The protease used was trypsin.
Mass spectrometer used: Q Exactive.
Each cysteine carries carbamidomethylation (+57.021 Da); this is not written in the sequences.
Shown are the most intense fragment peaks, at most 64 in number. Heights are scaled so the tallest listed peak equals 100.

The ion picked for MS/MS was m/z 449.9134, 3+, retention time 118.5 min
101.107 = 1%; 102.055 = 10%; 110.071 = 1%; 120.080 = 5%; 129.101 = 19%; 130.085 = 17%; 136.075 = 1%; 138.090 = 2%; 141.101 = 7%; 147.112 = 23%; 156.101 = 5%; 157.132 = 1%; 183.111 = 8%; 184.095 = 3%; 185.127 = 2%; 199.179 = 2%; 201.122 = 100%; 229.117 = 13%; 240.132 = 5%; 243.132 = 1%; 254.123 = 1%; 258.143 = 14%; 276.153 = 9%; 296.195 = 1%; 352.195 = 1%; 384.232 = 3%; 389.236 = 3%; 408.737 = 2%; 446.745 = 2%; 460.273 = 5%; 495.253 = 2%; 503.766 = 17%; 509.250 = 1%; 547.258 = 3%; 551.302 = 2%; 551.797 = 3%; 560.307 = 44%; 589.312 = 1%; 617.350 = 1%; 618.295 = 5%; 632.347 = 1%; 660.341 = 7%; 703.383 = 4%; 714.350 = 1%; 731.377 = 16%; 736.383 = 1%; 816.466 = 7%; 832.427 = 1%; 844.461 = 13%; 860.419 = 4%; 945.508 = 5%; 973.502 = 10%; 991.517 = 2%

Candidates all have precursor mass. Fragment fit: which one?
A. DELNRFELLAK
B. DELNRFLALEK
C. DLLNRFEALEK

Choose C, DLLNRFEALEK. How many b and y ions match? 2 for A, 4 for B and 10 for C.

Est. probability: 99%
Peak annotations: 147.112 (y1 +K); 276.153 (y2 +E); 389.236 (y3 +L); 460.273 (y4 +A); 589.312 (y5 +E); 736.383 (y6 +F); 446.745 (y7++ +R); 503.766 (y8++ +N); 560.307 (y9++ +L); 229.117 (b2 +DL); 129.101 (y1-H2O); 130.085 (y1-NH3); 258.143 (y2-H2O); 495.253 (y8-NH3++); 551.302 (y9-H2O++); 551.797 (y9-NH3++); 201.122 (a2); 157.132 (int. AL-CO); 185.127 (int. AL); 243.132 (int. LE); 384.232 (int. LNR); 547.258 (int. NRFE); 101.107 (imm K); 102.055 (imm E); 120.080 (imm F)